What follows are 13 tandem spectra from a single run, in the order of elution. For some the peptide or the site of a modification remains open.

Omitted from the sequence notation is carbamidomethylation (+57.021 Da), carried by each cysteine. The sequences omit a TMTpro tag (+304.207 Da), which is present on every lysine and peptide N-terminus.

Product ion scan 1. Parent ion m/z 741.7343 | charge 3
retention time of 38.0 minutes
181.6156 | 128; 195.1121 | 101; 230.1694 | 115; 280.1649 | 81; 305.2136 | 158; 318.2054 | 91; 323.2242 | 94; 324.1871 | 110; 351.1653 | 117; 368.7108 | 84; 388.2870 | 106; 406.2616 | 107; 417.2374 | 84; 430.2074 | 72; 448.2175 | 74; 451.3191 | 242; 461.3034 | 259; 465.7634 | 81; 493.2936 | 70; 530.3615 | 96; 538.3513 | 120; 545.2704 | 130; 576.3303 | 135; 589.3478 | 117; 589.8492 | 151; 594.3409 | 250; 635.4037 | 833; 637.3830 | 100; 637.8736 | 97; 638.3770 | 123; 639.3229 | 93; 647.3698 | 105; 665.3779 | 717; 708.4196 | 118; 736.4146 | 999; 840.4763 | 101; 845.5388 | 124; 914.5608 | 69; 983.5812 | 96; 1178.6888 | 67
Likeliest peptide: TSTAAPPPPSS[Phospho]PLPSK (confidence 90%); alternatively TSTAAPPPPS[Phospho]SPLPSK (confidence 5%)
Explained peaks under the best match:
181.6156 | 128 (?); 195.1121 | 101 (PP internal); 230.1694 | 115 (?); 280.1649 | 81 (?); 305.2136 | 158 (tag ion); 318.2054 | 91 (y3++); 323.2242 | 94 (?); 324.1871 | 110 (?); 351.1653 | 117 (?); 368.7108 | 84 (?); 388.2870 | 106 (?); 406.2616 | 107 (b1); 417.2374 | 84 (?); 430.2074 | 72 (?); 448.2175 | 74 (?); 451.3191 | 242 (y1); 461.3034 | 259 (?); 465.7634 | 81 (?); 493.2936 | 70 (b2); 530.3615 | 96 (?); 538.3513 | 120 (y2); 545.2704 | 130 (?); 576.3303 | 135 (b3-H2O); 589.3478 | 117 (?); 589.8492 | 151 (?); 594.3409 | 250 (b3); 635.4037 | 833 (y3); 637.3830 | 100 (a4); 637.8736 | 97 (?); 638.3770 | 123 (?); 639.3229 | 93 (?); 647.3698 | 105 (b4-H2O); 665.3779 | 717 (b4); 708.4196 | 118 (a5); 736.4146 | 999 (b5); 840.4763 | 101 (?); 845.5388 | 124 (y5); 914.5608 | 69 (y6-H3PO4); 983.5812 | 96 (?); 1178.6888 | 67 (?)

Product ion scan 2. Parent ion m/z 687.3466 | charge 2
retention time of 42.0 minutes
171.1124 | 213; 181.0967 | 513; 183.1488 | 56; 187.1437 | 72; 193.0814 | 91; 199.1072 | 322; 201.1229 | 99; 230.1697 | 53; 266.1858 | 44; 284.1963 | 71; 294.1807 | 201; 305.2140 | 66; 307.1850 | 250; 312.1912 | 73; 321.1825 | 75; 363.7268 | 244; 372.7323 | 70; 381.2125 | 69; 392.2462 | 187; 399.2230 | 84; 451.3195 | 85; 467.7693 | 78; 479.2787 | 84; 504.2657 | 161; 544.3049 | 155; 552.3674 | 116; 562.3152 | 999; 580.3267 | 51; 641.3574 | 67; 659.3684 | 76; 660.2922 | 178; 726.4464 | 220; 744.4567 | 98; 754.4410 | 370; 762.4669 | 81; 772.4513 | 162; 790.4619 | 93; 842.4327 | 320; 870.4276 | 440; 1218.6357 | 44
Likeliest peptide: SST[Phospho]PLPTISS (confidence 98%)
Explained peaks:
171.1124 | 213 (?); 181.0967 | 513 (?); 183.1488 | 56 (?); 187.1437 | 72 (?); 193.0814 | 91 (y2); 199.1072 | 322 (?); 201.1229 | 99 (?); 230.1697 | 53 (?); 266.1858 | 44 (?); 284.1963 | 71 (?); 294.1807 | 201 (LPT-H2O internal); 305.2140 | 66 (tag ion); 307.1850 | 250 (?); 312.1912 | 73 (LPT internal); 321.1825 | 75 (?); 363.7268 | 244 (?); 372.7323 | 70 (?); 381.2125 | 69 (?); 392.2462 | 187 (b1); 399.2230 | 84 (PTIS internal); 451.3195 | 85 (?); 467.7693 | 78 (?); 479.2787 | 84 (b2); 504.2657 | 161 (y5); 544.3049 | 155 (?); 552.3674 | 116 (?); 562.3152 | 999 (b3-H3PO4); 580.3267 | 51 (?); 641.3574 | 67 (?); 659.3684 | 76 (b4-H3PO4); 660.2922 | 178 (b3); 726.4464 | 220 (?); 744.4567 | 98 (?); 754.4410 | 370 (?); 762.4669 | 81 (?); 772.4513 | 162 (b5-H3PO4); 790.4619 | 93 (?); 842.4327 | 320 (a5); 870.4276 | 440 (b5); 1218.6357 | 44 (?)

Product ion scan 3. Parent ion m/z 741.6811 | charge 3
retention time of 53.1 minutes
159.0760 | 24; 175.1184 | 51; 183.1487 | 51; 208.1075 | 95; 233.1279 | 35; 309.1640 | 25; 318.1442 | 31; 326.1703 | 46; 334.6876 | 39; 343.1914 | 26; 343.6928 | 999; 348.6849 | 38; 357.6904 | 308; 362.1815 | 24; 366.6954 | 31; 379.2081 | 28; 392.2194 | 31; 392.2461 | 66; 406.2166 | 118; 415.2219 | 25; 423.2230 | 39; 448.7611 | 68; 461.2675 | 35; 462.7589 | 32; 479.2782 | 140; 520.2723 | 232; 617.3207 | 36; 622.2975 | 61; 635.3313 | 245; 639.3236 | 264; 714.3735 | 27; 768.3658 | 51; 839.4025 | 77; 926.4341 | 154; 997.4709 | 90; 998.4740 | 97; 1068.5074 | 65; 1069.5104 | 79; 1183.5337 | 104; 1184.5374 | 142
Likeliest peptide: SSSS[Phospho]PPIDAASAEPYGFR (confidence 75%); alternatively SSS[Phospho]SPPIDAASAEPYGFR (confidence 20%)
Explained peaks under the best match:
159.0760 | 24 (?); 175.1184 | 51 (y1); 183.1487 | 51 (?); 208.1075 | 95 (?); 233.1279 | 35 (?); 309.1640 | 25 (?); 318.1442 | 31 (PYG internal); 326.1703 | 46 (PID internal); 334.6876 | 39 (?); 343.1914 | 26 (?); 343.6928 | 999 (?); 348.6849 | 38 (?); 357.6904 | 308 (?); 362.1815 | 24 (y3-NH3); 366.6954 | 31 (?); 379.2081 | 28 (y3); 392.2194 | 31 (?); 392.2461 | 66 (b1); 406.2166 | 118 (?); 415.2219 | 25 (?); 423.2230 | 39 (PPID internal); 448.7611 | 68 (?); 461.2675 | 35 (b2-H2O); 462.7589 | 32 (?); 479.2782 | 140 (b2); 520.2723 | 232 (?); 617.3207 | 36 (?); 622.2975 | 61 (y5-NH3); 635.3313 | 245 (b4-H3PO4); 639.3236 | 264 (y5); 714.3735 | 27 (?); 768.3658 | 51 (y6); 839.4025 | 77 (y7); 926.4341 | 154 (y8); 997.4709 | 90 (y9); 998.4740 | 97 (y9 iso1); 1068.5074 | 65 (y10); 1069.5104 | 79 (y10 iso1); 1183.5337 | 104 (y11); 1184.5374 | 142 (y11 iso1)

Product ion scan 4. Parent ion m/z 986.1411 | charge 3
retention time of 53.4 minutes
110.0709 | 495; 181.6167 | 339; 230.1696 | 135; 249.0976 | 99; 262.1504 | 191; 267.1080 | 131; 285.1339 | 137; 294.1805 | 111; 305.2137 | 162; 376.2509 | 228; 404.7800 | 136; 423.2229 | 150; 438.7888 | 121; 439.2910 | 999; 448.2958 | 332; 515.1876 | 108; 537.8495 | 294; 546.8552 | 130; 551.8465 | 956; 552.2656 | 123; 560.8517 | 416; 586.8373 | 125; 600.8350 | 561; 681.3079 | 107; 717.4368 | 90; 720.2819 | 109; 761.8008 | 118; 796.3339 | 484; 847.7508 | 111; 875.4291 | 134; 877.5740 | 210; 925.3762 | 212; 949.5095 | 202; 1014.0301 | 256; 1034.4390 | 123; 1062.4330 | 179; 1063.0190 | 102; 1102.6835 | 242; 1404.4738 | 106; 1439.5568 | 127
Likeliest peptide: AKS[Phospho]PQPPVEEEDEHFDDTVV (confidence 90%)
Explained peaks:
110.0709 | 495 (imm. H); 181.6167 | 339 (?); 230.1696 | 135 (?); 249.0976 | 99 (EH-H2O internal); 262.1504 | 191 (?); 267.1080 | 131 (EH internal); 285.1339 | 137 (HF internal); 294.1805 | 111 (PPV internal); 305.2137 | 162 (tag ion); 376.2509 | 228 (b1); 404.7800 | 136 (b2++); 423.2229 | 150 (PPVE internal); 438.7888 | 121 (?); 439.2910 | 999 (b3-H3PO4++); 448.2958 | 332 (?); 515.1876 | 108 (HFDD internal); 537.8495 | 294 (?); 546.8552 | 130 (?); 551.8465 | 956 (b5-H3PO4++); 552.2656 | 123 (PPVEE internal); 560.8517 | 416 (?); 586.8373 | 125 (?); 600.8350 | 561 (b5++); 681.3079 | 107 (PPVEEE internal); 717.4368 | 90 (?); 720.2819 | 109 (?); 761.8008 | 118 (?); 796.3339 | 484 (?); 847.7508 | 111 (?); 875.4291 | 134 (?); 877.5740 | 210 (b3-H3PO4); 925.3762 | 212 (?); 949.5095 | 202 (b12-H3PO4++); 1014.0301 | 256 (b13-H3PO4++); 1034.4390 | 123 (?); 1062.4330 | 179 (?); 1063.0190 | 102 (b13++); 1102.6835 | 242 (b5-H3PO4); 1404.4738 | 106 (?); 1439.5568 | 127 (?)

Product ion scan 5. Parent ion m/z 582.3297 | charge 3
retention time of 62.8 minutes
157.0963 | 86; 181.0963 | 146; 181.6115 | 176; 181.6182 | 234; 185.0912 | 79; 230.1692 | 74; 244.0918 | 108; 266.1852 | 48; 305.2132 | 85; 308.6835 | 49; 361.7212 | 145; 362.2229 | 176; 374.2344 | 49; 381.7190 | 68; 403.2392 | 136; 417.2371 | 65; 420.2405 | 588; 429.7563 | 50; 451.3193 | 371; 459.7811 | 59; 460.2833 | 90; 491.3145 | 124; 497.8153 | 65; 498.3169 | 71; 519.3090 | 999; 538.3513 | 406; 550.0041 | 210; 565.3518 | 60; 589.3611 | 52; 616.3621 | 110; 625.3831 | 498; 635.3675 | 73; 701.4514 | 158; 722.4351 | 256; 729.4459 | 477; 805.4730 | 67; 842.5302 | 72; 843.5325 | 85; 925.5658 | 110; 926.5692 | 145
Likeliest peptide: DVPLLT[Phospho]PSSK (confidence 99%)
Explained peaks:
157.0963 | 86 (PS-CO internal); 181.0963 | 146 (?); 181.6115 | 176 (?); 181.6182 | 234 (?); 185.0912 | 79 (PS internal); 230.1692 | 74 (?); 244.0918 | 108 (?); 266.1852 | 48 (?); 305.2132 | 85 (tag ion); 308.6835 | 49 (?); 361.7212 | 145 (y4++); 362.2229 | 176 (?); 374.2344 | 49 (?); 381.7190 | 68 (?); 403.2392 | 136 (y5-H3PO4++); 417.2371 | 65 (?); 420.2405 | 588 (b1); 429.7563 | 50 (?); 451.3193 | 371 (y1); 459.7811 | 59 (y6-H3PO4++); 460.2833 | 90 (?); 491.3145 | 124 (a2); 497.8153 | 65 (?); 498.3169 | 71 (?); 519.3090 | 999 (b2); 538.3513 | 406 (y2); 550.0041 | 210 (?); 565.3518 | 60 (?); 589.3611 | 52 (?); 616.3621 | 110 (b3); 625.3831 | 498 (y3); 635.3675 | 73 (?); 701.4514 | 158 (a4); 722.4351 | 256 (y4); 729.4459 | 477 (b4); 805.4730 | 67 (y5-H3PO4); 842.5302 | 72 (b5); 843.5325 | 85 (?); 925.5658 | 110 (b6-H3PO4); 926.5692 | 145 (?)

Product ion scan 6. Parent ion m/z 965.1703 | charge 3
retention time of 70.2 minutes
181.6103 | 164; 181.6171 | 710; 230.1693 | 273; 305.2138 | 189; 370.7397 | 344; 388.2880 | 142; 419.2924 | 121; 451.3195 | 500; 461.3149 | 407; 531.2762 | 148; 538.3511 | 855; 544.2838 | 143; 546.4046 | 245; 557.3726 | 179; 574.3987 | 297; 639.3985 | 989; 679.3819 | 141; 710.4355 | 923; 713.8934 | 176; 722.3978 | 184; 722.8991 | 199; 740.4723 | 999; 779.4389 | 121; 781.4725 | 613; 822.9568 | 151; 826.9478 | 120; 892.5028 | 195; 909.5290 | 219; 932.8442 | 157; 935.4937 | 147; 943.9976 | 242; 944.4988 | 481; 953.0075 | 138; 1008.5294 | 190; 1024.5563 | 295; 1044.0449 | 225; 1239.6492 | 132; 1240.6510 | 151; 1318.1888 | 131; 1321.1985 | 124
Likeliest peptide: RLPS[Phospho]PTSPFSSLSQDQAATSK (confidence 90%)
Explained peaks:
181.6103 | 164 (?); 181.6171 | 710 (?); 230.1693 | 273 (?); 305.2138 | 189 (tag ion); 370.7397 | 344 (b4-H3PO4++); 388.2880 | 142 (?); 419.2924 | 121 (?); 451.3195 | 500 (y1); 461.3149 | 407 (b1); 531.2762 | 148 (?); 538.3511 | 855 (y2); 544.2838 | 143 (?); 546.4046 | 245 (a2); 557.3726 | 179 (b2-NH3); 574.3987 | 297 (b2); 639.3985 | 989 (y3); 679.3819 | 141 (?); 710.4355 | 923 (y4); 713.8934 | 176 (?); 722.3978 | 184 (b11-H3PO4++); 722.8991 | 199 (b11-H3PO4++ iso1); 740.4723 | 999 (b4-H3PO4); 779.4389 | 121 (?); 781.4725 | 613 (y5); 822.9568 | 151 (?); 826.9478 | 120 (?); 892.5028 | 195 (y6-NH3); 909.5290 | 219 (y6); 932.8442 | 157 (?); 935.4937 | 147 (b5); 943.9976 | 242 (b15-H3PO4++); 944.4988 | 481 (b15-H3PO4++ iso1); 953.0075 | 138 (?); 1008.5294 | 190 (?); 1024.5563 | 295 (y7); 1044.0449 | 225 (?); 1239.6492 | 132 (y9); 1240.6510 | 151 (y9 iso1); 1318.1888 | 131 (?); 1321.1985 | 124 (?)

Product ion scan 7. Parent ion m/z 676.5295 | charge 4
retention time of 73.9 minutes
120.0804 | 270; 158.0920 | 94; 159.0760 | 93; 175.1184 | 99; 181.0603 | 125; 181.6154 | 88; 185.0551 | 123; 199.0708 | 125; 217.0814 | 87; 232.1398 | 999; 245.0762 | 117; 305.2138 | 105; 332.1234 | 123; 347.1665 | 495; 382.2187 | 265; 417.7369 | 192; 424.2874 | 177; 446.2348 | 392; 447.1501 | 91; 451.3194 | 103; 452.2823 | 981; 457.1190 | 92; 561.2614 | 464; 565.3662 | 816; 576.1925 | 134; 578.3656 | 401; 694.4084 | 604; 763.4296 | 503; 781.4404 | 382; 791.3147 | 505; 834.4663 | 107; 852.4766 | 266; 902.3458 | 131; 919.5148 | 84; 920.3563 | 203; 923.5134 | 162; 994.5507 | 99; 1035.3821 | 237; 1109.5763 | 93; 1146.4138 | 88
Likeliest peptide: FLESAAADFS[Phospho]DEDEDDDVDGR isolated at M+1 (confidence 99%)
Explained peaks:
120.0804 | 270 (imm. F); 158.0920 | 94 (y1-NH3); 159.0760 | 93 (SA internal); 175.1184 | 99 (y1); 181.0603 | 125 (?); 181.6154 | 88 (?); 185.0551 | 123 (?); 199.0708 | 125 (ES-H2O internal); 217.0814 | 87 (ES internal); 232.1398 | 999 (y2); 245.0762 | 117 (DE internal); 305.2138 | 105 (tag ion); 332.1234 | 123 (?); 347.1665 | 495 (y3); 382.2187 | 265 (?); 417.7369 | 192 (?); 424.2874 | 177 (a1); 446.2348 | 392 (y4); 447.1501 | 91 (?); 451.3194 | 103 (?); 452.2823 | 981 (b1); 457.1190 | 92 (?); 561.2614 | 464 (y5); 565.3662 | 816 (b2); 576.1925 | 134 (?); 578.3656 | 401 (?); 694.4084 | 604 (b3); 763.4296 | 503 (b4-H2O); 781.4404 | 382 (b4); 791.3147 | 505 (y7); 834.4663 | 107 (b5-H2O); 852.4766 | 266 (b5); 902.3458 | 131 (y8-H2O); 919.5148 | 84 (?); 920.3563 | 203 (y8); 923.5134 | 162 (b6); 994.5507 | 99 (b7); 1035.3821 | 237 (y9); 1109.5763 | 93 (b8); 1146.4138 | 88 (y10-H2O)

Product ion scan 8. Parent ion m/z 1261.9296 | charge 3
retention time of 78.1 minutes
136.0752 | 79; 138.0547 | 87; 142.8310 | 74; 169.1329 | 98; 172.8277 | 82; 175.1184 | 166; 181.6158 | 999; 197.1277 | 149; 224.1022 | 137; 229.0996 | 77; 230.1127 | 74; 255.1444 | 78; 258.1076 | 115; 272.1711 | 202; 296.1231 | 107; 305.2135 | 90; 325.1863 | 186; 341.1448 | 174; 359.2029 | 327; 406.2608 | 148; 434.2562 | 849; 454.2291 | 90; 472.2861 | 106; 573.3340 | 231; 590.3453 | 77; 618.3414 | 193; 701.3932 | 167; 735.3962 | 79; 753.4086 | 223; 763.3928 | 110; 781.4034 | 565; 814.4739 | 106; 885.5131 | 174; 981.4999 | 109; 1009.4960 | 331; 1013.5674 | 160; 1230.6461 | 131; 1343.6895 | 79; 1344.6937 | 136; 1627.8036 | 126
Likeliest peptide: EPSYPMPVQETQAPES[Phospho]PGENSEQALQTLSPR isolated at M+2 (confidence 75%); alternatively EPSYPMPVQET[Phospho]QAPESPGENSEQALQTLSPR isolated at M+2 (confidence 10%)
Explained peaks under the best match:
136.0752 | 79 (imm. Y); 138.0547 | 87 (?); 142.8310 | 74 (?); 169.1329 | 98 (PV-CO internal); 172.8277 | 82 (?); 175.1184 | 166 (y1); 181.6158 | 999 (?); 197.1277 | 149 (PV internal); 224.1022 | 137 (?); 229.0996 | 77 (PM internal); 230.1127 | 74 (TQ internal); 255.1444 | 78 (y2-NH3); 258.1076 | 115 (QE internal); 272.1711 | 202 (y2); 296.1231 | 107 (?); 305.2135 | 90 (tag ion); 325.1863 | 186 (PVQ internal); 341.1448 | 174 (?); 359.2029 | 327 (y3); 406.2608 | 148 (a1); 434.2562 | 849 (b1); 454.2291 | 90 (PVQE internal); 472.2861 | 106 (y4); 573.3340 | 231 (y5); 590.3453 | 77 (a3); 618.3414 | 193 (b3); 701.3932 | 167 (y6); 735.3962 | 79 (?); 753.4086 | 223 (a4); 763.3928 | 110 (b4-H2O); 781.4034 | 565 (b4); 814.4739 | 106 (y7); 885.5131 | 174 (y8); 981.4999 | 109 (a6); 1009.4960 | 331 (b6); 1013.5674 | 160 (y9); 1230.6461 | 131 (?); 1343.6895 | 79 (y12); 1344.6937 | 136 (y12 iso1); 1627.8036 | 126 (?)

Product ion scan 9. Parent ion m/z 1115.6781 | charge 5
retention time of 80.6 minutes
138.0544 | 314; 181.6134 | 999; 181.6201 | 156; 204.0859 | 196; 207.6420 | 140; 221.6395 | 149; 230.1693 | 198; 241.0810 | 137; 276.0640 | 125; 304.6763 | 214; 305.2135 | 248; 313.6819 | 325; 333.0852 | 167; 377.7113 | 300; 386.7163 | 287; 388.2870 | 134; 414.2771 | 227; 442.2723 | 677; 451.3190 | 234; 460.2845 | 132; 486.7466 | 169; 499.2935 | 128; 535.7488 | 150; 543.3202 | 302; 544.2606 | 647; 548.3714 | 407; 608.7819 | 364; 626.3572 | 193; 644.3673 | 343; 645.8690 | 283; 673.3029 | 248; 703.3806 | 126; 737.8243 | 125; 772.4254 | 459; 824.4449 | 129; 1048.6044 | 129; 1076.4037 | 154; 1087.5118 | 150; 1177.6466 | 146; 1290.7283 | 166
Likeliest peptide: HTTQMS[Phospho]DEEEDDDGCDLFADS[Phospho]EKEEEDIEDIEENTRPK isolated at M+1 (confidence 85%); alternatively something else (confidence 15%)
Explained peaks:
138.0544 | 314 (?); 181.6134 | 999 (?); 181.6201 | 156 (?); 204.0859 | 196 (?); 207.6420 | 140 (?); 221.6395 | 149 (b1++); 230.1693 | 198 (?); 241.0810 | 137 (?); 276.0640 | 125 (CD internal); 304.6763 | 214 (?); 305.2135 | 248 (tag ion); 313.6819 | 325 (b3-H2O++); 333.0852 | 167 (DGC internal); 377.7113 | 300 (b4-H2O++); 386.7163 | 287 (b4++); 388.2870 | 134 (?); 414.2771 | 227 (a1); 442.2723 | 677 (b1); 451.3190 | 234 (y1); 460.2845 | 132 (y5++); 486.7466 | 169 (b6-H3PO4++); 499.2935 | 128 (?); 535.7488 | 150 (?); 543.3202 | 302 (b2); 544.2606 | 647 (b7-H3PO4++); 548.3714 | 407 (y2); 608.7819 | 364 (b8-H3PO4++); 626.3572 | 193 (b3-H2O); 644.3673 | 343 (b3); 645.8690 | 283 (y8++); 673.3029 | 248 (b9-H3PO4++); 703.3806 | 126 (y9++); 737.8243 | 125 (b10-H3PO4++); 772.4254 | 459 (b4); 824.4449 | 129 (y11++); 1048.6044 | 129 (y6); 1076.4037 | 154 (b16-H3PO4++); 1087.5118 | 150 (b7-H3PO4); 1177.6466 | 146 (y7); 1290.7283 | 166 (y8)

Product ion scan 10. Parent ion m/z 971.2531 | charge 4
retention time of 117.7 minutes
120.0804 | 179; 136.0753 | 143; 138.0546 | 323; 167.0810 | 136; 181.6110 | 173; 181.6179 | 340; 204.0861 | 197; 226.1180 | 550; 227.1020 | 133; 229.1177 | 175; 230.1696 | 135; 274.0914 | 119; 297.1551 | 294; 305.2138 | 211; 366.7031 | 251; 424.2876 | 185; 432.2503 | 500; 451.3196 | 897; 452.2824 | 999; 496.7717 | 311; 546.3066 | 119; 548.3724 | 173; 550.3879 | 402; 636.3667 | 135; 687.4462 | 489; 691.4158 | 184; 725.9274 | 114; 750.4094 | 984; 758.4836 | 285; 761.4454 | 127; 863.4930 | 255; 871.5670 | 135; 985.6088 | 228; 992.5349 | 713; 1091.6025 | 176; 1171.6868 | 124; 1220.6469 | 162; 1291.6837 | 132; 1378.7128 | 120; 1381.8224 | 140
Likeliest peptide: FPSNLEVEASPQASSAEVNAS[Phospho]PLWNLAHVK isolated at M+1 (confidence 99%)
Explained peaks:
120.0804 | 179 (imm. F); 136.0753 | 143 (?); 138.0546 | 323 (?); 167.0810 | 136 (?); 181.6110 | 173 (?); 181.6179 | 340 (?); 204.0861 | 197 (?); 226.1180 | 550 (PQ internal); 227.1020 | 133 (?); 229.1177 | 175 (EV internal); 230.1696 | 135 (?); 274.0914 | 119 (?); 297.1551 | 294 (PQA internal); 305.2138 | 211 (tag ion); 366.7031 | 251 (?); 424.2876 | 185 (a1); 432.2503 | 500 (?); 451.3196 | 897 (y1); 452.2824 | 999 (b1); 496.7717 | 311 (?); 546.3066 | 119 (?); 548.3724 | 173 (?); 550.3879 | 402 (y2); 636.3667 | 135 (b3); 687.4462 | 489 (y3); 691.4158 | 184 (y9++); 725.9274 | 114 (y10-H3PO4++); 750.4094 | 984 (b4); 758.4836 | 285 (y4); 761.4454 | 127 (y11-H3PO4++); 863.4930 | 255 (b5); 871.5670 | 135 (y5); 985.6088 | 228 (y6); 992.5349 | 713 (b6); 1091.6025 | 176 (b7); 1171.6868 | 124 (y7); 1220.6469 | 162 (b8); 1291.6837 | 132 (b9); 1378.7128 | 120 (b10); 1381.8224 | 140 (y9)

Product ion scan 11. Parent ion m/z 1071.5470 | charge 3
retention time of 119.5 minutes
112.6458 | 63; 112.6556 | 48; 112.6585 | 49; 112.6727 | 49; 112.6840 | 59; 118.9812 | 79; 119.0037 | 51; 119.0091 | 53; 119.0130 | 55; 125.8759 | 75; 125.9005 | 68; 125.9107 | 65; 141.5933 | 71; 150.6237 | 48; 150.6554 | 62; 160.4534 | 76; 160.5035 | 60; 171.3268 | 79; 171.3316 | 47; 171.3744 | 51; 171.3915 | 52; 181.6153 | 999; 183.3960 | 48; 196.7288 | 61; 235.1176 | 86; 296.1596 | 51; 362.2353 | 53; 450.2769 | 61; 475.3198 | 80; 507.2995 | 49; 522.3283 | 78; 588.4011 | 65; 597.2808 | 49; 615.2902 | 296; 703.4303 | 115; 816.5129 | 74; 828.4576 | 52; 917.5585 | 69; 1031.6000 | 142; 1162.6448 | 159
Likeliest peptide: GIIDLTNMPPTILVPHPGGTST[Phospho]PPMDR isolated at M+1 (confidence 60%); alternatively GIIDLTNMPPTILVPHPGGTS[Phospho]TPPMDR isolated at M+1 (confidence 15%); alternatively GIIDLTNMPPTILVPHPGGT[Phospho]STPPMDR isolated at M+1 (confidence 10%); alternatively something else (confidence 15%)
Explained peaks under the best match:
112.6458 | 63 (?); 112.6556 | 48 (?); 112.6585 | 49 (?); 112.6727 | 49 (?); 112.6840 | 59 (?); 118.9812 | 79 (?); 119.0037 | 51 (?); 119.0091 | 53 (?); 119.0130 | 55 (?); 125.8759 | 75 (?); 125.9005 | 68 (?); 125.9107 | 65 (?); 141.5933 | 71 (?); 150.6237 | 48 (?); 150.6554 | 62 (?); 160.4534 | 76 (?); 160.5035 | 60 (?); 171.3268 | 79 (?); 171.3316 | 47 (?); 171.3744 | 51 (?); 171.3915 | 52 (?); 181.6153 | 999 (?); 183.3960 | 48 (?); 196.7288 | 61 (?); 235.1176 | 86 (?); 296.1596 | 51 (PPT internal); 362.2353 | 53 (b1); 450.2769 | 61 (?); 475.3198 | 80 (b2); 507.2995 | 49 (?); 522.3283 | 78 (PPTIL internal); 588.4011 | 65 (b3); 597.2808 | 49 (y5-H2O); 615.2902 | 296 (y5); 703.4303 | 115 (b4); 816.5129 | 74 (b5); 828.4576 | 52 (?); 917.5585 | 69 (b6); 1031.6000 | 142 (b7); 1162.6448 | 159 (b8)

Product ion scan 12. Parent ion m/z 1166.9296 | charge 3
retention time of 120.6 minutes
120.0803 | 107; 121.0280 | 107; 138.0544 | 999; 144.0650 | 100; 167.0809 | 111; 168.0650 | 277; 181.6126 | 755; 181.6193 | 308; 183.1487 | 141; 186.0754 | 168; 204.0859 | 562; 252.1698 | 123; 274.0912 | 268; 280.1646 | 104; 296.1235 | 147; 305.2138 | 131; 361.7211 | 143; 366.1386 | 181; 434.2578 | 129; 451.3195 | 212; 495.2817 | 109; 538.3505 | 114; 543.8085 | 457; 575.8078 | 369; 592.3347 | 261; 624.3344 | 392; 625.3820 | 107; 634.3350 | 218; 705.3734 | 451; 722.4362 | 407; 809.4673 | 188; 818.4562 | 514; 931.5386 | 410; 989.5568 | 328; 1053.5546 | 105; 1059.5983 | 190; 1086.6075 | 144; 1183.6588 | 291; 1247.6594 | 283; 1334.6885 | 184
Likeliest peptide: EAEALLQSMGLTPES[Phospho]PIVPPPM[Oxidation]SPSSK isolated at M+1 (confidence 55%); alternatively EAEALLQSMGLT[Phospho]PESPIVPPPM[Oxidation]SPSSK isolated at M+1 (confidence 40%)
Explained peaks under the best match:
120.0803 | 107 (?); 121.0280 | 107 (?); 138.0544 | 999 (?); 144.0650 | 100 (?); 167.0809 | 111 (?); 168.0650 | 277 (?); 181.6126 | 755 (?); 181.6193 | 308 (?); 183.1487 | 141 (?); 186.0754 | 168 (?); 204.0859 | 562 (?); 252.1698 | 123 (?); 274.0912 | 268 (?); 280.1646 | 104 (?); 296.1235 | 147 (?); 305.2138 | 131 (tag ion); 361.7211 | 143 (y4++); 366.1386 | 181 (?); 434.2578 | 129 (b1); 451.3195 | 212 (y1); 495.2817 | 109 (?); 538.3505 | 114 (y2); 543.8085 | 457 (y8-CH4SO++); 575.8078 | 369 (y8++); 592.3347 | 261 (y9-CH4SO++); 624.3344 | 392 (y9++); 625.3820 | 107 (y3); 634.3350 | 218 (b3); 705.3734 | 451 (b4); 722.4362 | 407 (y4); 809.4673 | 188 (y5); 818.4562 | 514 (b5); 931.5386 | 410 (b6); 989.5568 | 328 (y7-CH4SO); 1053.5546 | 105 (y7); 1059.5983 | 190 (b7); 1086.6075 | 144 (y8-CH4SO); 1183.6588 | 291 (y9-CH4SO); 1247.6594 | 283 (y9); 1334.6885 | 184 (b10)

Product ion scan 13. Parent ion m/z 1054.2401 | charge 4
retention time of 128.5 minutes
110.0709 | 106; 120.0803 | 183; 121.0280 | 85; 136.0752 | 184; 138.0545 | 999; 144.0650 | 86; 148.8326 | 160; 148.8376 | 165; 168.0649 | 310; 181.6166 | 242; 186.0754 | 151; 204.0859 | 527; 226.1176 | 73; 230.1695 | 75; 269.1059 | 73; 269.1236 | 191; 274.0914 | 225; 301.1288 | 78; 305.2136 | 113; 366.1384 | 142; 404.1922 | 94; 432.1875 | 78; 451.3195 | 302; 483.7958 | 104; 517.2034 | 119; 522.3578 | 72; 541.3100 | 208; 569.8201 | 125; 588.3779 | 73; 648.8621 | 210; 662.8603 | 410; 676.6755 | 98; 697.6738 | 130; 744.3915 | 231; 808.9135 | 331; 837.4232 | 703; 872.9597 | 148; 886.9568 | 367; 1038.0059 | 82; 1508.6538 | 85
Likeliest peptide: KNDDGWYEGVMNGVTGLFPGNYVESIM[Oxidation]HY[Phospho]SE isolated at M+1 (confidence 60%); alternatively KNDDGWYEGVM[Oxidation]NGVTGLFPGNY[Phospho]VESIMHYSE isolated at M+1 (confidence 10%); alternatively something else (confidence 30%)
Explained peaks under the best match:
110.0709 | 106 (imm. H); 120.0803 | 183 (imm. F); 121.0280 | 85 (?); 136.0752 | 184 (imm. Y); 138.0545 | 999 (?); 144.0650 | 86 (?); 148.8326 | 160 (?); 148.8376 | 165 (?); 168.0649 | 310 (?); 181.6166 | 242 (?); 186.0754 | 151 (?); 204.0859 | 527 (?); 226.1176 | 73 (?); 230.1695 | 75 (?); 269.1059 | 73 (?); 269.1236 | 191 (PGN internal); 274.0914 | 225 (?); 301.1288 | 78 (?); 305.2136 | 113 (tag ion); 366.1384 | 142 (?); 404.1922 | 94 (?); 432.1875 | 78 (PGNY internal); 451.3195 | 302 (?); 483.7958 | 104 (b3++); 517.2034 | 119 (?); 522.3578 | 72 (?); 541.3100 | 208 (b4++); 569.8201 | 125 (b5++); 588.3779 | 73 (?); 648.8621 | 210 (?); 662.8603 | 410 (b6++); 676.6755 | 98 (?); 697.6738 | 130 (?); 744.3915 | 231 (b7++); 808.9135 | 331 (b8++); 837.4232 | 703 (b9++); 872.9597 | 148 (?); 886.9568 | 367 (b10++); 1038.0059 | 82 (b13++); 1508.6538 | 85 (?)

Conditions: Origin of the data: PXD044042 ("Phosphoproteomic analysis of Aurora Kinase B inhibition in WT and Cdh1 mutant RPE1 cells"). The sample analysed here came from Homo sapiens. Sample conditions: strain: RPE1; material: cells; tmt mix: wild type and Cdh1 mutant, barasertib and untreated. The enzyme used for digestion was trypsin. Peptides were fragmented with HCD and the spectra were recorded on Orbitrap Eclipse.